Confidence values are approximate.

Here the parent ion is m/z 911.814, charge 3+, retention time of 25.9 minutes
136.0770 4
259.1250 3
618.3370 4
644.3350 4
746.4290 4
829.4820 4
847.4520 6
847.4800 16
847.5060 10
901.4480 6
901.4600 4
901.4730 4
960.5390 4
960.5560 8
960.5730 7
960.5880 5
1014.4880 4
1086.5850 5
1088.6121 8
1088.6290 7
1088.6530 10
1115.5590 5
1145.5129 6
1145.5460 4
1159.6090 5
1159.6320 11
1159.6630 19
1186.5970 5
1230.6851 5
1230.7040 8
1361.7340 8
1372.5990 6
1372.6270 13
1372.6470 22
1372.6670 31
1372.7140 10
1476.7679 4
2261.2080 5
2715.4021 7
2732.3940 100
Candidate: LNEDLRSWTAADMAAQITKRKWE (99%)
Modified residues: none | Elemental formula: C119H189N35O37S | Share of listed intensity explained: 29% | Order not shown by the fragments: L1-W8, R20-E23
Fragment ions:
ion	m/z
y4+	618.3370
y5+	746.4290
y6-H2O+	829.4820
y6+	847.4800
y7+	960.5560
b8+	1014.4880
y8+	1088.6290
b9+	1115.5590
y9+	1159.6630
b10+	1186.5970
y10+	1230.7040
y11+	1361.7340
b12+	1372.6470
y12+	1476.7679

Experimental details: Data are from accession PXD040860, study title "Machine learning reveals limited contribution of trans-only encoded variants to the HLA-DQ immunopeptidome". Organism(s): Homo sapiens. Sample conditions: run type: fraction series; strain: IHW09060; material: HLA-homozygous B lymphoblastoid cells; medium: RPMI with 15% fetal bovine serum and sodium pyruvate; extract: HLA-DQ-bound peptides (SPVL3 antibody affinity eluate); fraction: RP-HPLC fraction 24. Note that the peptides were measured with no protease digestion. The experiment used TripleTOF 5600 as its mass spectrometer.